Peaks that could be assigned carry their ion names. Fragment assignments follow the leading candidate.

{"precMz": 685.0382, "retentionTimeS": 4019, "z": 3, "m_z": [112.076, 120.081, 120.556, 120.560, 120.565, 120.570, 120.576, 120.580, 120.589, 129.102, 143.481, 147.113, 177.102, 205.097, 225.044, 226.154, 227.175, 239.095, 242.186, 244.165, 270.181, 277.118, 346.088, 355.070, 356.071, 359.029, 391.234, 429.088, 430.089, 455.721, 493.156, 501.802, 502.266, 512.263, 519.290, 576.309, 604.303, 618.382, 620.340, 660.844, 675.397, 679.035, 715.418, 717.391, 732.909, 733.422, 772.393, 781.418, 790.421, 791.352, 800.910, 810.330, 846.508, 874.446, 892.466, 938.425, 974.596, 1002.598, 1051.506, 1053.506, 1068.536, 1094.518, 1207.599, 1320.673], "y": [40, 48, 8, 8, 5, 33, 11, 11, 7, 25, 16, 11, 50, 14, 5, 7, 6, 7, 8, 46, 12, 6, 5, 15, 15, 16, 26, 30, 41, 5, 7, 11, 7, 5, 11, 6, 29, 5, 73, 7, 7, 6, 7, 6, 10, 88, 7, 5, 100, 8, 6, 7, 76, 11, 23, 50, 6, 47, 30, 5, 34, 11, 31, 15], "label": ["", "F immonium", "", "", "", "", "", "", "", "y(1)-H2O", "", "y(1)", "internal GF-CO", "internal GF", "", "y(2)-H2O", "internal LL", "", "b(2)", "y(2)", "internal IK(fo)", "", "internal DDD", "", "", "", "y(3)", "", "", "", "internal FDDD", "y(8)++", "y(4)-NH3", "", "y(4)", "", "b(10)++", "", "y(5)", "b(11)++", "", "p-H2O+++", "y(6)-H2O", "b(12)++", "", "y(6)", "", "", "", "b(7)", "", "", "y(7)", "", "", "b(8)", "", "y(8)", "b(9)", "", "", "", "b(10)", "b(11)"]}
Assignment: IKGFDDDFIK(fo)LLTQFPK
Estimated confidence: 90%
Share of listed intensity explained: 59%
Backbone bonds with an ion: 11 of 16
Protein: Zinc finger protein sdc-3 (sdc-3, P34706)
Location: 1862-1878
Taxon: Caenorhabditis elegans
Order not shown by the fragments: I1-K2, G3-D7

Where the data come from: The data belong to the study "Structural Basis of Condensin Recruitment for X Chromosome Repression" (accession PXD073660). The biological material was derived from Caenorhabditis elegans. Experimental condition: treatment: BS3 cross-linking; dose: 0.5 mM BS3; extract: in-gel trypsin digest of cross-linked bands. Proteolysis: trypsin. Recorded on Orbitrap Ascend.